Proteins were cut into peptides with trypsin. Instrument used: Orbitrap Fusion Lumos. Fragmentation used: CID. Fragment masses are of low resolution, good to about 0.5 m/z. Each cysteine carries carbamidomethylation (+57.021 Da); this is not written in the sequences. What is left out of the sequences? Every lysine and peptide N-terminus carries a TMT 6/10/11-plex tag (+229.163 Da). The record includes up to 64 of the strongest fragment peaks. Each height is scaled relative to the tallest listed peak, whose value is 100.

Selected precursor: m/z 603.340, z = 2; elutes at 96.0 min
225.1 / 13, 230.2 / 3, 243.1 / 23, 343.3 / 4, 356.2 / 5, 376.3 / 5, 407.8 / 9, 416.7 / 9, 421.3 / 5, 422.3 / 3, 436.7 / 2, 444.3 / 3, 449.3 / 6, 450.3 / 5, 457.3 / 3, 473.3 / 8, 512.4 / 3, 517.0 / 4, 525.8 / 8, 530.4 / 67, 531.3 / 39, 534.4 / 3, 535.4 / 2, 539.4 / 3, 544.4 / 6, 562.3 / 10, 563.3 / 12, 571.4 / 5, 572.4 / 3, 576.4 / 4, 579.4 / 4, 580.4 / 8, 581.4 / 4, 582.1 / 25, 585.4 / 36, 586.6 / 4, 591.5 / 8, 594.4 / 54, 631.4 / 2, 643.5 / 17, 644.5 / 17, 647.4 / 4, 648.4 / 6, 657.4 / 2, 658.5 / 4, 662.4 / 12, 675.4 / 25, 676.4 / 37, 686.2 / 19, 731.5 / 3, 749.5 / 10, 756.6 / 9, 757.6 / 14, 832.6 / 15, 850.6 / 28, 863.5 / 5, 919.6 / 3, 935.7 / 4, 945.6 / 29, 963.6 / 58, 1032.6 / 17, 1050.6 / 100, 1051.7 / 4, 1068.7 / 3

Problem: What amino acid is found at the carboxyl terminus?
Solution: Histidine [H].

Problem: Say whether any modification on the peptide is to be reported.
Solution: The answer is no.

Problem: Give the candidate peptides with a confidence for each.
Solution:
  LTFASTLSH 0.99

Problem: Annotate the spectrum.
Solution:
y2-H2O	225.1
y2	243.1
b1	343.3
y3	356.2
b2	444.3
y4	457.3
y5	544.4
a3	563.3
b3	591.5
precursor-H2O^2+	594.4
b4-H2O	644.5
b4	662.4
b5-H2O	731.5
b5	749.5
b6-H2O	832.6
b6	850.6
y8	863.5
a7	935.7
b7-H2O	945.6
b7	963.6
b8-H2O	1032.6
b8	1050.6
b8 isotope	1051.7

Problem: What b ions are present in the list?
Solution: b1, b2, b3, b4, b5, b6, b7 and b8.

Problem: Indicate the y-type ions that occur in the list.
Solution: y2, y3, y4, y5 and y8.

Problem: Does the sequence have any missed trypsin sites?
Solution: Zero.

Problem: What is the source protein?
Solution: DNA-directed RNA polymerase II subunit RPB2 (POLR2B, P30876), residues 473 to 481.